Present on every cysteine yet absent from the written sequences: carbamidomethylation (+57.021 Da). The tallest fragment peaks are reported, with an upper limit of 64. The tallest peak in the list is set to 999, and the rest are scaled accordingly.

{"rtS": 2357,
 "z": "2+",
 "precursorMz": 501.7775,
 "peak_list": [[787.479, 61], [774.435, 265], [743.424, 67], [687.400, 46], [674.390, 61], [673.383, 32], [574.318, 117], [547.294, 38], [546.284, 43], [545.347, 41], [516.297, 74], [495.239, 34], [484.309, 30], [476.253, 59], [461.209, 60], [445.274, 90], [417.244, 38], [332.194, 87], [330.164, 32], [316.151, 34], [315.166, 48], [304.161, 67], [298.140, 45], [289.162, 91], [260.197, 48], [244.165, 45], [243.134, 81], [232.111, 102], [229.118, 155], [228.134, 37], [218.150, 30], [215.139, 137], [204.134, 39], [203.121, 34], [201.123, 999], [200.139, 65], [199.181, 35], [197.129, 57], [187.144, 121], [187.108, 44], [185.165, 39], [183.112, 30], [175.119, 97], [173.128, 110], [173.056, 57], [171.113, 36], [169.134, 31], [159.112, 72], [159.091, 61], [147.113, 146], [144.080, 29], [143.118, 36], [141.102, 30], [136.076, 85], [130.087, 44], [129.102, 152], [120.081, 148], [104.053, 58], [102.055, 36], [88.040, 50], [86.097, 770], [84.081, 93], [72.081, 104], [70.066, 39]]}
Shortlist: {"DISIELNAK": "firm, 99%"}
Elemental formula: C43H75N11O16
Theoretical neutral mass: 1001.5393 Da
Intensity explained: 60%
Bond coverage: 7 of 8
Protein match: Protoporphyrinogen oxidase (PSYICH_LOCUS526, A0A9P0G7D4)
Taxon: Psylliodes chrysocephalus
Precursor neutral mass: 1001.540 Da
Stretches of unproven order: D1-I2
Fragment ions:
84.081 imm K-NH3
86.097 imm L/I
88.040 a1
102.055 imm E
129.102 y1-H2O
130.087 y1-NH3
147.113 y1
200.139 y2-H2O
201.123 a2
215.139 int(IE-CO)
218.150 y2
228.134 int(LN)
229.118 b2
243.134 int(IE)
298.140 b3-H2O
315.166 y3-NH3
316.151 b3
330.164 int(SIE)
332.194 y3
445.274 y4
574.318 y5
687.400 y6
774.435 y7

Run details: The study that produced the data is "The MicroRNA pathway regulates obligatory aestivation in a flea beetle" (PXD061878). The sample originates from Psylliodes chrysocephalus. The sample: material: whole body, adult females (pool of 4). The digest was prepared with trypsin. The instrument was Q Exactive, and the fragmentation method was HCD.